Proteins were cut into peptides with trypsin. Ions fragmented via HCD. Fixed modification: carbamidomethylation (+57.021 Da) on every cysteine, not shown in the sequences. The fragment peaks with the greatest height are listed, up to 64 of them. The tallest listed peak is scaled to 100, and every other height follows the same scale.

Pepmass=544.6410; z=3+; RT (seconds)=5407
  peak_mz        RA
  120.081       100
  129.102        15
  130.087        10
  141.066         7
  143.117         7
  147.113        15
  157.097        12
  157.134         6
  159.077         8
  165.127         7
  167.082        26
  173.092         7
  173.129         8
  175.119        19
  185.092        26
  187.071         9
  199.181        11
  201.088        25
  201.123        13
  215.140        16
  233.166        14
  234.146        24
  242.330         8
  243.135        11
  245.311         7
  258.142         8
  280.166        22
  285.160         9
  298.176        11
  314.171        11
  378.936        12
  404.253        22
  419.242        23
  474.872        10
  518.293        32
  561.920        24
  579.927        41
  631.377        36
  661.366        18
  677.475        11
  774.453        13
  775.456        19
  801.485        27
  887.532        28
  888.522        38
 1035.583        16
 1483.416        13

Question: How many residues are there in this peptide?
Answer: Peptide length = 16 residues.

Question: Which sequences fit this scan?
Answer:
* ADIPSLFSGLLNGLSK	confident, 99%

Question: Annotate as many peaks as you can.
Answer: {"120.081": "imm. F", "888.522": "y9", "631.377": "y6", "518.293": "y5", "801.485": "y8", "234.146": "y2", "280.166": "int. IPS-H2O", "404.253": "y4", "1035.583": "y10", "129.102": "y1-H2O", "147.113": "y1", "298.176": "int. IPS", "130.087": "y1-NH3", "187.071": "b2", "159.077": "a2"}

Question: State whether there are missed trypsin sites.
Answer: No.

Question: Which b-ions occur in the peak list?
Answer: b2.